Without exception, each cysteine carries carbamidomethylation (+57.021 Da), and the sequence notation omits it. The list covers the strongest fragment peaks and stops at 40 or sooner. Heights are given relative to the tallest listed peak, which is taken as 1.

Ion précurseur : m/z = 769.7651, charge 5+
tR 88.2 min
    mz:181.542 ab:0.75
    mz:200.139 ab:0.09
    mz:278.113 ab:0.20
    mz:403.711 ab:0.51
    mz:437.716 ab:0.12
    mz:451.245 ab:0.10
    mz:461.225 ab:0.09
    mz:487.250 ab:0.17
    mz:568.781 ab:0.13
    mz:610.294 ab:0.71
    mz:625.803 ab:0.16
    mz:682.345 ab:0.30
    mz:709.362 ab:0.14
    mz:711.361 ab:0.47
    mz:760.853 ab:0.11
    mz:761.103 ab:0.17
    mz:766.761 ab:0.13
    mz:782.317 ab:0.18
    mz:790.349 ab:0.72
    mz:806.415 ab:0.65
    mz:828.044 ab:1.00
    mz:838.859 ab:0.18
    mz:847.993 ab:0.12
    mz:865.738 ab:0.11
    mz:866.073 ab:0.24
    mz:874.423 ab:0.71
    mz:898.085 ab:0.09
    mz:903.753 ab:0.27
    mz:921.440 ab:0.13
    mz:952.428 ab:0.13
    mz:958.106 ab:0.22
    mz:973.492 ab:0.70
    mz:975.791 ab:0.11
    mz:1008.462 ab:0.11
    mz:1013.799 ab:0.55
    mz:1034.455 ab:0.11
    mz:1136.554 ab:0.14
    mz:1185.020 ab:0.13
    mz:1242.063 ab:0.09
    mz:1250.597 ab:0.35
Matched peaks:
- 610.294: y5
- 709.362: y6
- 806.415: y7
- 403.711: y7++
- 921.440: y8
- 461.225: y8++
- 1185.020: y22++
- 790.349: y22+++
- 828.044: y23+++
- 865.738: y24+++
- 903.753: y25+++
- 958.106: y26+++
- 451.245: b3
- 711.361: b5
- 874.423: b6
- 437.716: b6++
- 973.492: b7
- 487.250: b7++
- 1136.554: b8
- 568.781: b8++
- 1250.597: b9
- 625.803: b9++
- 682.345: b10++
- 1013.799: b26+++
- 278.113: internal-YN
- 866.073: y24+++ M+1
ID: RFFPYYVYNIIGGLDEEGKGAVYSFDPVGSYQR, carrying a calcium ion in place of two protons (+37.947 Da) at an undetermined site
Conf.: 0.40

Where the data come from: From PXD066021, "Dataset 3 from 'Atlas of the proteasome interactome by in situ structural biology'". Origin (species): Homo sapiens. Proteasomes in HCT116 cells with a biotin-tagged RPN11 subunit were crosslinked in situ with SDA and UV light. Crosslinked proteasomes were pulled down and analysed by crosslinking mass spectrometry to map interactions. Crosslinked peptides were enriched by size-exclusion and strong cation exchange fractionation. Sample details: strain: HCT116; material: cells; genotype: RPN11 biotin-TEV tagged knock-in; treatment: in situ SDA UV crosslinking. Digestion was done with trypsin. The measurements were made on Orbitrap Eclipse.